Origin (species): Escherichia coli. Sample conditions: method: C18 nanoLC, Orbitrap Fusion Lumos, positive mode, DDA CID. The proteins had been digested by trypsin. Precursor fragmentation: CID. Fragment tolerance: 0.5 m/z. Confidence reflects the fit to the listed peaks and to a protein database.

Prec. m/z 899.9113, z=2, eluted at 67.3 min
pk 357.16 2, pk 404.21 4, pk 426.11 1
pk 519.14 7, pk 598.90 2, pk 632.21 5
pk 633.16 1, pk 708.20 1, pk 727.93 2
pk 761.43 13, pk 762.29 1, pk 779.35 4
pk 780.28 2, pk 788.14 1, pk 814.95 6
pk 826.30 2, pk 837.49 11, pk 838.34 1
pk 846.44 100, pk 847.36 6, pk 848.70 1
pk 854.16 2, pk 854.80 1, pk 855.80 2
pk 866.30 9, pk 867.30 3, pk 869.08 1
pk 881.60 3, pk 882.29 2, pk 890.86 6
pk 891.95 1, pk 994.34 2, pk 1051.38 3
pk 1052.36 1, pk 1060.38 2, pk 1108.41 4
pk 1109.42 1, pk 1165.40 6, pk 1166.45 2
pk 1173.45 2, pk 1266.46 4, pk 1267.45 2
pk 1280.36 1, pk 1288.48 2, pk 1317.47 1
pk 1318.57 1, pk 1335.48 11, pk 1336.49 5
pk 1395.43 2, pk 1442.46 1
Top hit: VAW[Oxidation]C[Carbamidomethyl]TGGGQSFIDSAAR, fair
Precursor neutral mass: 1797.808 Da
Fragment matches: 404.21 y4 | 519.14 y5 | 632.21 y6 | 779.35 y7 | 866.30 y8 | 1051.38 y10 | 1108.41 y11 | 1165.40 y12 | 1266.46 y13 | 814.95 y15^2+ | 761.43 y7-H2O | 890.86 p-H2O^2+ | 633.16 y6 M+1 | 780.28 y7 M+1 | 867.30 y8 M+1 | 1052.36 y10 M+1 | 1109.42 y11 M+1 | 1166.45 y12 M+1 | 1267.45 y13 M+1